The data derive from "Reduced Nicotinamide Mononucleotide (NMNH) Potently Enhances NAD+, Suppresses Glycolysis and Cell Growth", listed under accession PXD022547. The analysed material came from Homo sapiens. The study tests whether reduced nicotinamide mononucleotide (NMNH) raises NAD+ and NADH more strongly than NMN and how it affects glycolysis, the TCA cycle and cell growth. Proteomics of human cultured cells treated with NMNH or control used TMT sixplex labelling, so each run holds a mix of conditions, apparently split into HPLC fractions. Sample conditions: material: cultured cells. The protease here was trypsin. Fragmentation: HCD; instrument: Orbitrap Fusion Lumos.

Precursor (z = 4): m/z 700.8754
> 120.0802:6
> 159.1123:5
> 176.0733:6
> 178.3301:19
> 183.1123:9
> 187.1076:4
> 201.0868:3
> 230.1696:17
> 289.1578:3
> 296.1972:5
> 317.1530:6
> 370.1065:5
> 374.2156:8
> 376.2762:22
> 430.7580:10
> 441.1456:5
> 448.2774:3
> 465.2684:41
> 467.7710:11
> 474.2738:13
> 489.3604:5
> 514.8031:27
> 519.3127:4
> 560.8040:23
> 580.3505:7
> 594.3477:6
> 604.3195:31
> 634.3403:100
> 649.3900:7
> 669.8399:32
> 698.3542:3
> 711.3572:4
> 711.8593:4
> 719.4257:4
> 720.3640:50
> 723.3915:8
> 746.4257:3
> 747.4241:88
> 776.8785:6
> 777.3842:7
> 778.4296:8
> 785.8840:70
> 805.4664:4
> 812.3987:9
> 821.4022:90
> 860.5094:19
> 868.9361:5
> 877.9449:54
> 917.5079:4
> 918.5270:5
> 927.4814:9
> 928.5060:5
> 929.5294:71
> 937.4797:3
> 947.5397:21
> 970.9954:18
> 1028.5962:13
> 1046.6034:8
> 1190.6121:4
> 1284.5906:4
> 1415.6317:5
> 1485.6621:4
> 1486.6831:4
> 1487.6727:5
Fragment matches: {"634.34": "b4", "821.40": "y12^2", "747.42": "b5", "929.53": "b7-18", "785.88": "y11^2", "877.94": "y13^2", "720.36": "y10^2", "669.84": "y9^2", "604.32": "y8^2", "560.80": "y7^2", "376.28": "y1", "947.54": "b7", "860.51": "b6", "971.00": "y15^2", "230.17": "intact tag", "1028.60": "b8-18", "467.77": "y5^2", "927.48": "y14^2", "812.40": "y12-18^2", "778.43": "y4", "1046.60": "b8", "649.39": "y3", "777.38": "y11-18^2 iso1", "776.88": "y11-18^2", "120.08": "F immonium", "489.36": "y2", "159.11": "SV-28 internal", "868.94": "y13-18^2", "711.86": "y10-18^2 iso1", "519.31": "b3", "917.51": "y5-17", "187.11": "SV internal", "1190.61": "y8-17", "711.36": "y10-18^2", "719.43": "a5", "448.28": "b2"}
Match: [TMT6plex]-FAADIISVLAMTMSGEREC[Carbamidomethyl]LK[TMT6plex]
Estimated confidence: almost certain
Next best: -
Modifications: a TMT 6/10/11-plex tag on the N-terminus, carbamidomethylation on C19 and a TMT 6/10/11-plex tag on K21
Elemental formula: C116[13C]8H208N28[15N]2O36S3
Mass error: -0.5 ppm
Taxon: Homo sapiens
Observed mass: 2799.472 Da